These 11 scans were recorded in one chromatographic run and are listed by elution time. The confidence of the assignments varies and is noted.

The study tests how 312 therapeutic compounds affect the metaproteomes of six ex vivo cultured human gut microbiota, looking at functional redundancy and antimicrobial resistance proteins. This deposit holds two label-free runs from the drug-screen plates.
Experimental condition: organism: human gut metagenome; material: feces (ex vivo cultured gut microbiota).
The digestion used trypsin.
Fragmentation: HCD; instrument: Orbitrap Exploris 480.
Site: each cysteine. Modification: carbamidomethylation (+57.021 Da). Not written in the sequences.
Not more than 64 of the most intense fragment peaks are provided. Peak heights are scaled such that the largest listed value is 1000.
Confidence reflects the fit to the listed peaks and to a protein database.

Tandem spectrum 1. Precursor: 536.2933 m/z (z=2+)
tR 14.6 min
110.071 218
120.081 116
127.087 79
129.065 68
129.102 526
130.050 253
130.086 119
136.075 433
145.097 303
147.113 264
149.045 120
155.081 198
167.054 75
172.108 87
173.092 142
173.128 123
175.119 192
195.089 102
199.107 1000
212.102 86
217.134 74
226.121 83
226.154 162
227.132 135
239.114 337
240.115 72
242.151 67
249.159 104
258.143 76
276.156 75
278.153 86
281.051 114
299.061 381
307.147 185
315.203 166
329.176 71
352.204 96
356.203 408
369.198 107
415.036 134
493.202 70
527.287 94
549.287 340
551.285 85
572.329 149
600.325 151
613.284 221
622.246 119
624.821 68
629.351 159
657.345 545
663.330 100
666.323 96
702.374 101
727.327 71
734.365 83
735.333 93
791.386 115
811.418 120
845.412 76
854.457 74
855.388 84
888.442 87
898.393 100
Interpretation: QAGLSAAASPKA
Match probability: 40%
Alternative assignments: none in contention
Identified fragments:
110.071 218 (unknown)
120.081 116 (unknown)
127.087 79 (unknown)
129.065 68 (unknown)
129.102 526 (unknown)
130.050 253 (unknown)
130.086 119 (unknown)
136.075 433 (unknown)
145.097 303 (unknown)
147.113 264 (unknown)
149.045 120 (unknown)
155.081 198 (unknown)
167.054 75 (unknown)
172.108 87 (a2)
173.092 142 (unknown)
173.128 123 (unknown)
175.119 192 (unknown)
195.089 102 (unknown)
199.107 1000 (unknown)
212.102 86 (unknown)
217.134 74 (unknown)
226.121 83 (unknown)
226.154 162 (unknown)
227.132 135 (unknown)
239.114 337 (b3-18)
240.115 72 (unknown)
242.151 67 (unknown)
249.159 104 (unknown)
258.143 76 (unknown)
276.156 75 (unknown)
278.153 86 (unknown)
281.051 114 (unknown)
299.061 381 (unknown)
307.147 185 (unknown)
315.203 166 (y3)
329.176 71 (unknown)
352.204 96 (b4-18)
356.203 408 (unknown)
369.198 107 (unknown)
415.036 134 (unknown)
493.202 70 (unknown)
527.287 94 (p-18^2)
549.287 340 (unknown)
551.285 85 (unknown)
572.329 149 (unknown)
600.325 151 (unknown)
613.284 221 (unknown)
622.246 119 (unknown)
624.821 68 (unknown)
629.351 159 (unknown)
657.345 545 (unknown)
663.330 100 (unknown)
666.323 96 (unknown)
702.374 101 (y8)
727.327 71 (unknown)
734.365 83 (unknown)
735.333 93 (unknown)
791.386 115 (unknown)
811.418 120 (unknown)
845.412 76 (unknown)
854.457 74 (y10-18)
855.388 84 (unknown)
888.442 87 (unknown)
898.393 100 (unknown)
Likely also present: RAGAPFGPGANPM(+15.99)HGR, charge 3, m/z 536.93; its peaks: y1 175.119, b4 356.203, y3 369.198, b6 600.325, y5 613.284, b7 657.345, y6 727.327, b9 811.418, y8 855.388

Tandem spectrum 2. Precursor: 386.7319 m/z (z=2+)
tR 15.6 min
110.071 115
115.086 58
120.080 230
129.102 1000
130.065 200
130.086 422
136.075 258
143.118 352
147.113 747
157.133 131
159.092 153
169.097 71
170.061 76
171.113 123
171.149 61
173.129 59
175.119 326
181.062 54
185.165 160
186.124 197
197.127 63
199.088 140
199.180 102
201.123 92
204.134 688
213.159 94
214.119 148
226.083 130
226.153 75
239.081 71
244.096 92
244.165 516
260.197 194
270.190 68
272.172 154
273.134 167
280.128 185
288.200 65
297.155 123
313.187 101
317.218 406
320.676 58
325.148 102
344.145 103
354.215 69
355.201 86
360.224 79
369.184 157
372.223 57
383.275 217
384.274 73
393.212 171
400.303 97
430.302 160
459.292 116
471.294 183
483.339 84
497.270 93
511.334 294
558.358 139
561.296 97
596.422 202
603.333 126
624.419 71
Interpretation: unassigned

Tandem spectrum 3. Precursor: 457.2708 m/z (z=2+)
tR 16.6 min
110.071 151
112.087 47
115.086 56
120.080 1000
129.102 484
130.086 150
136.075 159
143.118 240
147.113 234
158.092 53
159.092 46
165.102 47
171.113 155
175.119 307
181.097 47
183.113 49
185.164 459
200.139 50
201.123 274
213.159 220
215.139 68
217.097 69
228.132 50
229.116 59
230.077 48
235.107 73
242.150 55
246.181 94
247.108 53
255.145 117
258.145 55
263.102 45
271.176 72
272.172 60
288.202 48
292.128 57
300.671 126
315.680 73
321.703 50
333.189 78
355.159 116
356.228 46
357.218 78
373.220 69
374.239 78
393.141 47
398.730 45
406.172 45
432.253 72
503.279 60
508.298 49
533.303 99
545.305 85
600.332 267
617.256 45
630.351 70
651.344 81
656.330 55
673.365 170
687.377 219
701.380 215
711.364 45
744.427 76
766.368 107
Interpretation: VLTPENLK
Match probability: 85%
Alternative assignments: none in contention
Molecular formula: C41H72N10O13
Mass error: -1.1 ppm
Explained intensity: 31%
Order taken from the database: V1-L2, N6-L7
Identified fragments:
110.071 151 (unknown)
112.087 47 (unknown)
115.086 56 (unknown)
120.080 1000 (unknown)
129.102 484 (y1-18)
130.086 150 (y1-17)
136.075 159 (unknown)
143.118 240 (unknown)
147.113 234 (y1)
158.092 53 (unknown)
159.092 46 (unknown)
165.102 47 (unknown)
171.113 155 (unknown)
175.119 307 (unknown)
181.097 47 (unknown)
183.113 49 (unknown)
185.164 459 (a2)
200.139 50 (unknown)
201.123 274 (unknown)
213.159 220 (b2)
215.139 68 (unknown)
217.097 69 (unknown)
228.132 50 (unknown)
229.116 59 (unknown)
230.077 48 (unknown)
235.107 73 (unknown)
242.150 55 (unknown)
246.181 94 (unknown)
247.108 53 (unknown)
255.145 117 (unknown)
258.145 55 (unknown)
263.102 45 (unknown)
271.176 72 (unknown)
272.172 60 (unknown)
288.202 48 (unknown)
292.128 57 (unknown)
300.671 126 (y5^2)
315.680 73 (unknown)
321.703 50 (unknown)
333.189 78 (unknown)
355.159 116 (unknown)
356.228 46 (y3-18)
357.218 78 (unknown)
373.220 69 (unknown)
374.239 78 (y3)
393.141 47 (unknown)
398.730 45 (y7-18^2)
406.172 45 (unknown)
432.253 72 (unknown)
503.279 60 (y4)
508.298 49 (unknown)
533.303 99 (unknown)
545.305 85 (unknown)
600.332 267 (y5)
617.256 45 (unknown)
630.351 70 (unknown)
651.344 81 (unknown)
656.330 55 (unknown)
673.365 170 (unknown)
687.377 219 (unknown)
701.380 215 (y6)
711.364 45 (unknown)
744.427 76 (unknown)
766.368 107 (unknown)

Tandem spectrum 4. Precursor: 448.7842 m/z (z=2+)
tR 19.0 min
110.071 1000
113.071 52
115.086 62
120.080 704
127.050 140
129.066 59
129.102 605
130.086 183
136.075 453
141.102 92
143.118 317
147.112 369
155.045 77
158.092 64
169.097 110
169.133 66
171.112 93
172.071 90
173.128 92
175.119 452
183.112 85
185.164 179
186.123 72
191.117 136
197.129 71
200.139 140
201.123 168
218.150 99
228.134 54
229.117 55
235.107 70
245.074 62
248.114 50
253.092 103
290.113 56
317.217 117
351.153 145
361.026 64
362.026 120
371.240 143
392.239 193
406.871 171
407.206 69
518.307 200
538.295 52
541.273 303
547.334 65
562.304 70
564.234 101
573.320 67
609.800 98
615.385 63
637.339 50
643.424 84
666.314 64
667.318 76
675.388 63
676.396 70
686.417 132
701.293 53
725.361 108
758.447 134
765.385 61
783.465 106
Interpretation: no reliable match

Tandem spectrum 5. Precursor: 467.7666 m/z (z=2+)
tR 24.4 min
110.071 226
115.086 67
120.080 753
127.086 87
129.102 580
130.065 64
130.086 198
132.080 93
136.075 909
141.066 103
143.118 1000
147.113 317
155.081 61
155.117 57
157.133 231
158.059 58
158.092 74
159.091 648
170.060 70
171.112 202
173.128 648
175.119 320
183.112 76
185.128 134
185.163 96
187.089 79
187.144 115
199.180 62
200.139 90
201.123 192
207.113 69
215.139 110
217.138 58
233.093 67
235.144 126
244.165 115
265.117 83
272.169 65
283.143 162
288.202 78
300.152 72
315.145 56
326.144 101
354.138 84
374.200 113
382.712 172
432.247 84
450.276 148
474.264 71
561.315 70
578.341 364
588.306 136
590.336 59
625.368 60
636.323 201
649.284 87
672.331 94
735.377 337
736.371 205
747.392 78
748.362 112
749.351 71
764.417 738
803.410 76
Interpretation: AVWQFRK
Match probability: 85%
Alternative assignments: none in contention
Molecular formula: C45H67N13O9
Mass error: +0.2 ppm
Explained intensity: 46%
Order taken from the database: F5-R6
Identified fragments:
110.071 226 (unknown)
115.086 67 (unknown)
120.080 753 (imm(F))
127.086 87 (unknown)
129.102 580 (y1-18)
130.065 64 (unknown)
130.086 198 (y1-17)
132.080 93 (unknown)
136.075 909 (unknown)
141.066 103 (unknown)
143.118 1000 (a2)
147.113 317 (y1)
155.081 61 (unknown)
155.117 57 (unknown)
157.133 231 (unknown)
158.059 58 (unknown)
158.092 74 (unknown)
159.091 648 (imm(W))
170.060 70 (unknown)
171.112 202 (b2)
173.128 648 (unknown)
175.119 320 (unknown)
183.112 76 (unknown)
185.128 134 (unknown)
185.163 96 (unknown)
187.089 79 (unknown)
187.144 115 (unknown)
199.180 62 (unknown)
200.139 90 (unknown)
201.123 192 (unknown)
207.113 69 (unknown)
215.139 110 (unknown)
217.138 58 (unknown)
233.093 67 (unknown)
235.144 126 (unknown)
244.165 115 (unknown)
265.117 83 (unknown)
272.169 65 (unknown)
283.143 162 (unknown)
288.202 78 (unknown)
300.152 72 (unknown)
315.145 56 (int WQ)
326.144 101 (unknown)
354.138 84 (unknown)
374.200 113 (y5-17^2)
382.712 172 (y5^2)
432.247 84 (y6^2)
450.276 148 (y3)
474.264 71 (unknown)
561.315 70 (y4-17)
578.341 364 (y4)
588.306 136 (unknown)
590.336 59 (unknown)
625.368 60 (unknown)
636.323 201 (unknown)
649.284 87 (unknown)
672.331 94 (unknown)
735.377 337 (unknown)
736.371 205 (unknown)
747.392 78 (y5-17)
748.362 112 (unknown)
749.351 71 (unknown)
764.417 738 (y5)
803.410 76 (unknown)

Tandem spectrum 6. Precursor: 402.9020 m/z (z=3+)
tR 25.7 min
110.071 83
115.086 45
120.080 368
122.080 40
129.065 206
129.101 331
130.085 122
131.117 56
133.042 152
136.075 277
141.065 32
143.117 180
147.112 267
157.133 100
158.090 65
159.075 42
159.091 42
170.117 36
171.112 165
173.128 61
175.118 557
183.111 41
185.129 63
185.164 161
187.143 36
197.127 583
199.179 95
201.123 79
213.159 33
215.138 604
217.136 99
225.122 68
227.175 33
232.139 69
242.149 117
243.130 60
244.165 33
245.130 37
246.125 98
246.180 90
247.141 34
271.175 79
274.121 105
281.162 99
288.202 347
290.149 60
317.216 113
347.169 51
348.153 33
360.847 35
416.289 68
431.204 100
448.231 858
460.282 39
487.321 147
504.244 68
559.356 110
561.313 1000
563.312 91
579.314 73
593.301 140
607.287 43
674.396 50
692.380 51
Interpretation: MKSPYIAVAVK
Match probability: 90%
Alternative assignments: none in contention
Molecular formula: C56H95N13O14S
Mass error: -0.0 ppm
Explained intensity: 16%
Order taken from the database: M1-S3, P4-Y5
Identified fragments:
110.071 83 (unknown)
115.086 45 (unknown)
120.080 368 (unknown)
122.080 40 (unknown)
129.065 206 (unknown)
129.101 331 (y1-18)
130.085 122 (y1-17)
131.117 56 (unknown)
133.042 152 (unknown)
136.075 277 (imm(Y))
141.065 32 (unknown)
143.117 180 (unknown)
147.112 267 (y1)
157.133 100 (unknown)
158.090 65 (unknown)
159.075 42 (unknown)
159.091 42 (unknown)
170.117 36 (unknown)
171.112 165 (unknown)
173.128 61 (unknown)
175.118 557 (unknown)
183.111 41 (unknown)
185.129 63 (unknown)
185.164 161 (unknown)
187.143 36 (unknown)
197.127 583 (unknown)
199.179 95 (unknown)
201.123 79 (unknown)
213.159 33 (unknown)
215.138 604 (unknown)
217.136 99 (unknown)
225.122 68 (unknown)
227.175 33 (unknown)
232.139 69 (unknown)
242.149 117 (unknown)
243.130 60 (unknown)
244.165 33 (y5^2)
245.130 37 (unknown)
246.125 98 (unknown)
246.180 90 (y2)
247.141 34 (unknown)
271.175 79 (unknown)
274.121 105 (unknown)
281.162 99 (unknown)
288.202 347 (unknown)
290.149 60 (unknown)
317.216 113 (y3)
347.169 51 (b3)
348.153 33 (unknown)
360.847 35 (unknown)
416.289 68 (y4)
431.204 100 (unknown)
448.231 858 (unknown)
460.282 39 (unknown)
487.321 147 (y5)
504.244 68 (unknown)
559.356 110 (unknown)
561.313 1000 (unknown)
563.312 91 (unknown)
579.314 73 (unknown)
593.301 140 (unknown)
607.287 43 (b5)
674.396 50 (unknown)
692.380 51 (unknown)

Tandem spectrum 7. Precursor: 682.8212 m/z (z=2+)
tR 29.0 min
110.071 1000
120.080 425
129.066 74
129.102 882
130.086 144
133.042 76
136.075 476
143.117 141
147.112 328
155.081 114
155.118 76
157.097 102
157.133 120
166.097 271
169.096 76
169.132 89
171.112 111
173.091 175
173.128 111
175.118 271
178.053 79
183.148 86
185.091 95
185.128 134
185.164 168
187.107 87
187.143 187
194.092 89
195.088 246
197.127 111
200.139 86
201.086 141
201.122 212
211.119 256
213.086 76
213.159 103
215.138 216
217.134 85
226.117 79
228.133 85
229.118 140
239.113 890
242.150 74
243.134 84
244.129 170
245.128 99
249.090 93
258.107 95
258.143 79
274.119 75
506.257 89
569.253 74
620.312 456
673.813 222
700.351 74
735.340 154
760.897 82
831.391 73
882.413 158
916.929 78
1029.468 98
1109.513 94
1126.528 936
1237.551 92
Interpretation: no confident match

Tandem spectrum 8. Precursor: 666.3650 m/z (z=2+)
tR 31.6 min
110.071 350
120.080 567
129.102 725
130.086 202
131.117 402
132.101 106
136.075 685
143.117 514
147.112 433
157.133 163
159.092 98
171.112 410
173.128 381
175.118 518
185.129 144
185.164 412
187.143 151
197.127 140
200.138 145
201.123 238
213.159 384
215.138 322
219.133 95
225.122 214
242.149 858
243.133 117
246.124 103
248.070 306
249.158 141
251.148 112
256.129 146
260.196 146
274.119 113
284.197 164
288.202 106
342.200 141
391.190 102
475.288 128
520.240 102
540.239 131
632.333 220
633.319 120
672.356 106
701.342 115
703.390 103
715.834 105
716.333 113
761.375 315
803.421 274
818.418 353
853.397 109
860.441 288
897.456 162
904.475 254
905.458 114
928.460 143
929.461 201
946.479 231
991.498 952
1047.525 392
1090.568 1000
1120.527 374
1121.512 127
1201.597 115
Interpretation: LQVSTGLLESER
Match probability: 98%
Alternative assignments: none in contention
Molecular formula: C56H98N16O21
Mass error: +4.7 ppm
Explained intensity: 27%
Order taken from the database: L1-Q2, G6-L7, S10-E11
Identified fragments:
110.071 350 (unknown)
120.080 567 (unknown)
129.102 725 (unknown)
130.086 202 (unknown)
131.117 402 (unknown)
132.101 106 (unknown)
136.075 685 (unknown)
143.117 514 (unknown)
147.112 433 (unknown)
157.133 163 (unknown)
159.092 98 (unknown)
171.112 410 (unknown)
173.128 381 (unknown)
175.118 518 (y1)
185.129 144 (unknown)
185.164 412 (unknown)
187.143 151 (unknown)
197.127 140 (unknown)
200.138 145 (unknown)
201.123 238 (unknown)
213.159 384 (unknown)
215.138 322 (unknown)
219.133 95 (unknown)
225.122 214 (b2-17)
242.149 858 (b2)
243.133 117 (unknown)
246.124 103 (unknown)
248.070 306 (unknown)
249.158 141 (unknown)
251.148 112 (unknown)
256.129 146 (unknown)
260.196 146 (unknown)
274.119 113 (unknown)
284.197 164 (int GLL)
288.202 106 (unknown)
342.200 141 (unknown)
391.190 102 (y3)
475.288 128 (unknown)
520.240 102 (y4)
540.239 131 (unknown)
632.333 220 (unknown)
633.319 120 (y5)
672.356 106 (unknown)
701.342 115 (unknown)
703.390 103 (unknown)
715.834 105 (unknown)
716.333 113 (unknown)
761.375 315 (unknown)
803.421 274 (y7)
818.418 353 (unknown)
853.397 109 (unknown)
860.441 288 (unknown)
897.456 162 (unknown)
904.475 254 (y8)
905.458 114 (unknown)
928.460 143 (unknown)
929.461 201 (unknown)
946.479 231 (unknown)
991.498 952 (y9)
1047.525 392 (unknown)
1090.568 1000 (y10)
1120.527 374 (unknown)
1121.512 127 (unknown)
1201.597 115 (y11-17)

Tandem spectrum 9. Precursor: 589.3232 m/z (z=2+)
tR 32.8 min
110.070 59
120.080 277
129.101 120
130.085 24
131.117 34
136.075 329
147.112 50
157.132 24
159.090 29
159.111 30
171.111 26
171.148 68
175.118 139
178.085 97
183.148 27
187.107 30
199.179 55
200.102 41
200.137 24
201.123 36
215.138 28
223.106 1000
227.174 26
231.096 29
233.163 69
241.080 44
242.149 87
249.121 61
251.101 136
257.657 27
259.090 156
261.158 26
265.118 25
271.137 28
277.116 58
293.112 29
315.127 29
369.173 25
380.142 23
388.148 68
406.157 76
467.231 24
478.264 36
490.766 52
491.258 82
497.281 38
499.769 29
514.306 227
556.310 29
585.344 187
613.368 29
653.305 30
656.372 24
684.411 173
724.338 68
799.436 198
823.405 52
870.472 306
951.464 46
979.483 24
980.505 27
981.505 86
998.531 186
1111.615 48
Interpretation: ILQVASMYPR
Match probability: 75%
Alternative assignments: none in contention
Identified fragments:
110.070 59 (unknown)
120.080 277 (unknown)
129.101 120 (unknown)
130.085 24 (unknown)
131.117 34 (unknown)
136.075 329 (imm(Y))
147.112 50 (unknown)
157.132 24 (unknown)
159.090 29 (unknown)
159.111 30 (unknown)
171.111 26 (unknown)
171.148 68 (unknown)
175.118 139 (y1)
178.085 97 (unknown)
183.148 27 (unknown)
187.107 30 (unknown)
199.179 55 (a2)
200.102 41 (unknown)
200.137 24 (unknown)
201.123 36 (unknown)
215.138 28 (unknown)
223.106 1000 (unknown)
227.174 26 (b2)
231.096 29 (unknown)
233.163 69 (unknown)
241.080 44 (unknown)
242.149 87 (unknown)
249.121 61 (unknown)
251.101 136 (unknown)
257.657 27 (unknown)
259.090 156 (unknown)
261.158 26 (unknown)
265.118 25 (unknown)
271.137 28 (unknown)
277.116 58 (unknown)
293.112 29 (unknown)
315.127 29 (unknown)
369.173 25 (unknown)
380.142 23 (unknown)
388.148 68 (unknown)
406.157 76 (unknown)
467.231 24 (y8-18^2)
478.264 36 (unknown)
490.766 52 (unknown)
491.258 82 (unknown)
497.281 38 (unknown)
499.769 29 (unknown)
514.306 227 (unknown)
556.310 29 (unknown)
585.344 187 (unknown)
613.368 29 (unknown)
653.305 30 (y5)
656.372 24 (unknown)
684.411 173 (unknown)
724.338 68 (y6)
799.436 198 (unknown)
823.405 52 (y7)
870.472 306 (unknown)
951.464 46 (y8)
979.483 24 (unknown)
980.505 27 (unknown)
981.505 86 (unknown)
998.531 186 (unknown)
1111.615 48 (unknown)
Likely also present: SYEEFLQADVAPNKR, charge 3, m/z 589.63; its peaks: b2 251.101, b3 380.142, y4 514.306, y5 585.344, y6 684.411, y7 799.436, y8 870.472, y9 998.531, y10 1111.615

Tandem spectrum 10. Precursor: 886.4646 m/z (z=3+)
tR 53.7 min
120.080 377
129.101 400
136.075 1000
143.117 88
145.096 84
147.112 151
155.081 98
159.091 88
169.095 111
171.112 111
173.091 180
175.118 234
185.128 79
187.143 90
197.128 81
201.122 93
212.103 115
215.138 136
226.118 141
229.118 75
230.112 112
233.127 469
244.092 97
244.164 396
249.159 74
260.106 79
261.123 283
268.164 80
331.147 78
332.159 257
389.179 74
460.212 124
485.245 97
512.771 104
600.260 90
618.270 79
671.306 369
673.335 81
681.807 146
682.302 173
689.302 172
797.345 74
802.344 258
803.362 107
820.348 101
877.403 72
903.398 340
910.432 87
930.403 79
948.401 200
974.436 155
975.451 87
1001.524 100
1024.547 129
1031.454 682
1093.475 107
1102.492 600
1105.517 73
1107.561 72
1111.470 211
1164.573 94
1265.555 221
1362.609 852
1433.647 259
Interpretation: no confident match

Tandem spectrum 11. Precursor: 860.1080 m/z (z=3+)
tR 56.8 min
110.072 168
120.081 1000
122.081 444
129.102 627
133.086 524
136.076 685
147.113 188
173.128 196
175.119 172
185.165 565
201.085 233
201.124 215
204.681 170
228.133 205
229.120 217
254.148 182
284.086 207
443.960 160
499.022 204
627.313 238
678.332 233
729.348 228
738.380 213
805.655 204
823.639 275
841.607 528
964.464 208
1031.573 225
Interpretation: no peptide assigned